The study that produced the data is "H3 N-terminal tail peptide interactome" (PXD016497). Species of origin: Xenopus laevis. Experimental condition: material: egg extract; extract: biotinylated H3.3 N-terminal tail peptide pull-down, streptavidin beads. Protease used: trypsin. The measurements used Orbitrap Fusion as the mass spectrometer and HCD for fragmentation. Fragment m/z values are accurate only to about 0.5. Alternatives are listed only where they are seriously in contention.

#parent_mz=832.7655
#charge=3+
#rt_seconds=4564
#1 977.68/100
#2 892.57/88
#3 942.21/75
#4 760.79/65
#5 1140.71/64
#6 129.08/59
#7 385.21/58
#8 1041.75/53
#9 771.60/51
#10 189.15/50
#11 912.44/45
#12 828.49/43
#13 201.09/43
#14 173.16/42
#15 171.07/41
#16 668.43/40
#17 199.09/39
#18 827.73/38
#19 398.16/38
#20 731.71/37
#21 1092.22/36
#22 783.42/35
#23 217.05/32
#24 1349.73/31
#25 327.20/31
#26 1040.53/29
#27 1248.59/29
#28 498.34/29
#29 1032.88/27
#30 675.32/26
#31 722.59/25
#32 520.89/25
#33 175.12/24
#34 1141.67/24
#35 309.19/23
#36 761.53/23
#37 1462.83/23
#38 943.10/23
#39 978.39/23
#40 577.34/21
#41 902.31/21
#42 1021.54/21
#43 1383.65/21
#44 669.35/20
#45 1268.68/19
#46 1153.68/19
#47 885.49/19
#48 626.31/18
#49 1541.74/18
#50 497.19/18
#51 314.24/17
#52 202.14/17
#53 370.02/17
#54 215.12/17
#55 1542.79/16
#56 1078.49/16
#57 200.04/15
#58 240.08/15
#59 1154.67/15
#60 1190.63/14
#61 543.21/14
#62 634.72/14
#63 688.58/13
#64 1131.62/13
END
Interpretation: SEPTQAVELSADDIKEDGIIPLR (99%)
PTMs: none; Molecular formula: C107H178N28O40; Matched intensity: 58%; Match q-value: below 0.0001; Source protein: MGC81675 protein (txnl1.S, Q6DDW1); Protein's organism: Xenopus laevis
Peak labels:
977.68	y18++
892.57	y16++
942.21	y17++
760.79	y21+++
1140.71	y21++
385.21	y3
1041.75	y19++
771.60	y14++
189.15	a2
912.44	y8
668.43	y6
827.73	y15++
1092.22	y20++
783.42	y7
217.05	b2
1040.53	y9
498.34	y4
520.89	y9++
175.12	y1
577.34	y10++
1383.65	y12
669.35	y6 13C
1268.68	y11
1153.68	y10
626.31	y11-NH3++ or y11-H2O++
1541.74	y14
314.24	b3
1542.79	y14 13C
1154.67	y10 13C
543.21	b5
634.72	y11++
1131.62	y21-H2O++